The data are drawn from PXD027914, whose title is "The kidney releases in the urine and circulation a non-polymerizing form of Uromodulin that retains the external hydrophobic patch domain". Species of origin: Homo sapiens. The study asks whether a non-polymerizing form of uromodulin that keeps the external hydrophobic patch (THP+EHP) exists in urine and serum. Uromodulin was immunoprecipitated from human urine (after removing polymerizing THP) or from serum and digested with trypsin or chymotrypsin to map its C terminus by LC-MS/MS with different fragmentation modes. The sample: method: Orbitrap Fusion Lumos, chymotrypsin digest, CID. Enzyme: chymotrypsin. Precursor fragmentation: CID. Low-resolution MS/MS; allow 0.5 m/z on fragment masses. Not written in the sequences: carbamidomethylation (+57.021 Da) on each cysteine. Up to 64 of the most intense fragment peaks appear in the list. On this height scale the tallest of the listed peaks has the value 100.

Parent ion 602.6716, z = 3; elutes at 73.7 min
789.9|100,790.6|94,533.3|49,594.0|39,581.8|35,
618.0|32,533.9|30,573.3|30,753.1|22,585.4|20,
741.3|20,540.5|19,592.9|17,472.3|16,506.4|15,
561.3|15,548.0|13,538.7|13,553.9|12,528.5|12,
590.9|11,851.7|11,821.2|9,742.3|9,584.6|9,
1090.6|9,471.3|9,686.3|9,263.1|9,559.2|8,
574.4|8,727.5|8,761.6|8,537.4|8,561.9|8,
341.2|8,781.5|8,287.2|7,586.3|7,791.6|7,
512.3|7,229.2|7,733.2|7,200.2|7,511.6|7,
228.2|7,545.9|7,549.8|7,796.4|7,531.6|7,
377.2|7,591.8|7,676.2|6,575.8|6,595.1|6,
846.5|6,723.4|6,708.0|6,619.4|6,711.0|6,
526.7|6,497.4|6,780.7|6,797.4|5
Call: NLGGNLGDPRARAVSVPL
P(correct): 99%
Modifications: none | Chemical formula: C77H132N26O24 | Monoisotopic mass: 1804.9908 Da | Mass error: +1.2 ppm | Protein: Epithelial discoidin domain-containing receptor 1 (DDR1, Q08345) | Residues: 321-338 | Observed mass: 1804.993 Da
Peak annotations: {"200.2": "a2", "228.2": "b2", "229.2": "y2", "533.3": "y10++ or b11++", "581.8": "y11-H2O++", "585.4": "y6", "586.3": "y6 13C", "590.9": "y11++", "619.4": "y12++", "676.2": "y13++", "733.2": "y14++", "741.3": "b8 or y7", "761.6": "y15++", "789.9": "y16++ or b16++", "846.5": "y17++"}